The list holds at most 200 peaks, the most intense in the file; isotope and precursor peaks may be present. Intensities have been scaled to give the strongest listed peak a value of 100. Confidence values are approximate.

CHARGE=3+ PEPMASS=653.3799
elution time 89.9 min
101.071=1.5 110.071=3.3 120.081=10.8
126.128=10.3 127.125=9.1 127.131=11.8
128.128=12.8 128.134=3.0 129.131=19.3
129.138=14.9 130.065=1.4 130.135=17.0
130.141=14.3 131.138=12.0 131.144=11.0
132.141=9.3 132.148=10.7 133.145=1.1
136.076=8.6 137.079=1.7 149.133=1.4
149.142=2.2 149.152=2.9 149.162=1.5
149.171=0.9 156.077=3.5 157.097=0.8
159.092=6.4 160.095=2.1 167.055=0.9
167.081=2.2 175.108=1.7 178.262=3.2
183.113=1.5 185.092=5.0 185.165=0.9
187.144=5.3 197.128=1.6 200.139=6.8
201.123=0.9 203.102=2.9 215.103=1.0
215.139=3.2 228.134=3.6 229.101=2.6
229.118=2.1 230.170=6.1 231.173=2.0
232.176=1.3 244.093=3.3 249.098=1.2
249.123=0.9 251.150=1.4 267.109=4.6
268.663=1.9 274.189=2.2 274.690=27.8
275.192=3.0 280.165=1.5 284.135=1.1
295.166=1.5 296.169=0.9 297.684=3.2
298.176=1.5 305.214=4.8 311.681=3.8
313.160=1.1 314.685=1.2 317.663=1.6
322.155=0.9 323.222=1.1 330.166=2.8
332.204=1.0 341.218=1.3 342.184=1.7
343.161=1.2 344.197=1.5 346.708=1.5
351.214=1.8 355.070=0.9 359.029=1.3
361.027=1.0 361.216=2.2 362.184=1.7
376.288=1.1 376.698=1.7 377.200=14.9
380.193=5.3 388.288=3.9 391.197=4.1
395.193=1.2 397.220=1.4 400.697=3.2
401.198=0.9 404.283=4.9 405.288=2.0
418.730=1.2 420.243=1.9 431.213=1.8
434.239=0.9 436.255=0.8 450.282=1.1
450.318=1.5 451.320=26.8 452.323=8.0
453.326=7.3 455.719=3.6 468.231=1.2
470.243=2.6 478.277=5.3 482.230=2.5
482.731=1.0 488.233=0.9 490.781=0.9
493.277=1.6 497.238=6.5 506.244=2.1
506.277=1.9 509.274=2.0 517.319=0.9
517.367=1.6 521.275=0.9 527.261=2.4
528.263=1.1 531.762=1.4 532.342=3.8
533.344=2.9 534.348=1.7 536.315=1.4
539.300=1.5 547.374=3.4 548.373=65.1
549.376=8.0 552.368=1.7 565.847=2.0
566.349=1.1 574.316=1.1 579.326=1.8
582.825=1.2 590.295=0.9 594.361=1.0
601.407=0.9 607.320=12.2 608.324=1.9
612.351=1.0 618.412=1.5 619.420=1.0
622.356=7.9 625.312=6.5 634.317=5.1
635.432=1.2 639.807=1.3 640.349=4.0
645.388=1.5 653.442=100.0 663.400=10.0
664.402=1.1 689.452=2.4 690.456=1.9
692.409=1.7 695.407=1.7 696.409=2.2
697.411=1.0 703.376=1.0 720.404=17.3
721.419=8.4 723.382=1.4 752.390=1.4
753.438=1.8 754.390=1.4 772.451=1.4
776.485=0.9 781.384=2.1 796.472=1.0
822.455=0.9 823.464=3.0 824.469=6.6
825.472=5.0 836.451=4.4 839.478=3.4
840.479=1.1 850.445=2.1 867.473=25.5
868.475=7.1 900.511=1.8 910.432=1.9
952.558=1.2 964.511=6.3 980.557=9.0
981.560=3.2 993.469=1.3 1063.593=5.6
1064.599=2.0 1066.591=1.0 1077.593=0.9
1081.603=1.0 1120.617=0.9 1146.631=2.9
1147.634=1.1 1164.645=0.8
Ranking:
- NIIHELFLTTLDPK[TMTpro], 99%
Modified residues: a TMTpro tag on K14 | Molecular formula: C85[13C]7H149N19[15N]2O25 | Monoisotopic mass: 1957.1209 Da | Cleavages seen: 12 of 13 | From protein: Acyl-coenzyme A thioesterase 9, mitochondrial (Acot9, Q9R0X4) | Residues: 259-272 | Taxon: Mus musculus | Observed mass: 1957.118 Da | Order taken from the database: N1-I2
Peaks accounted for: 110.07 -> immonium H, 120.08 -> immonium F, 126.13 -> tag reporter, 127.13 -> tag reporter, 127.13 -> tag reporter, 128.13 -> tag reporter, 128.13 -> tag reporter, 129.13 -> tag reporter, 129.14 -> tag reporter, 130.14 -> tag reporter, 130.14 -> tag reporter, 131.14 -> tag reporter, 131.14 -> tag reporter, 132.14 -> tag reporter, 132.15 -> tag reporter, 133.15 -> tag reporter, 175.11 -> int TT-28, 185.09 -> int TT-18, 187.14 -> int LT-28, 197.13 -> int LT-18, 200.14 -> a2, 201.12 -> int LD-28, 203.10 -> int TT, 215.14 -> int LT, 228.13 -> b2, 229.12 -> int LD, 249.10 -> int HE-18, 251.15 -> int IH, 267.11 -> int HE, 274.69 -> y2(2+), 275.19 -> y2(2+)+i, 305.21 -> intact tag, 330.17 -> int TLD, 332.20 -> y3(2+), 341.22 -> b3, 362.18 -> int IHE-18, 380.19 -> int IHE, 431.21 -> int TTLD, 434.24 -> b7(2+), 450.28 -> a4, 451.32 -> y1, 452.32 -> y1+i, 478.28 -> b4, 490.78 -> b8(2+), 493.28 -> int IIHE, 527.26 -> int HELF, 528.26 -> int HELF+i, 548.37 -> y2, 549.38 -> y2+i, 579.33 -> a5, 582.83 -> b10-18(2+), 590.30 -> b5-17, 607.32 -> b5, 608.32 -> b5+i, 645.39 -> y3-18, 663.40 -> y3, 664.40 -> y3+i, 692.41 -> a6, 703.38 -> b6-17, 720.40 -> b6, 776.49 -> y4, 839.48 -> a7, 840.48 -> a7+i, 850.45 -> b7-17, 867.47 -> b7, 868.48 -> b7+i, 952.56 -> a8, 980.56 -> b8, 981.56 -> b8+i, 1063.59 -> b9-18, 1064.60 -> b9-18+i, 1081.60 -> b9, 1164.65 -> b10-18

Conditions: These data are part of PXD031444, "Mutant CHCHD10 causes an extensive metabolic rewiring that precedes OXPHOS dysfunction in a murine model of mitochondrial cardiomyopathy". Sampled organism(s): Mus musculus. Conditions of this sample: material: heart. Enzymatic digestion was performed using trypsin. Instrument = Orbitrap Fusion Lumos; fragmentation = HCD.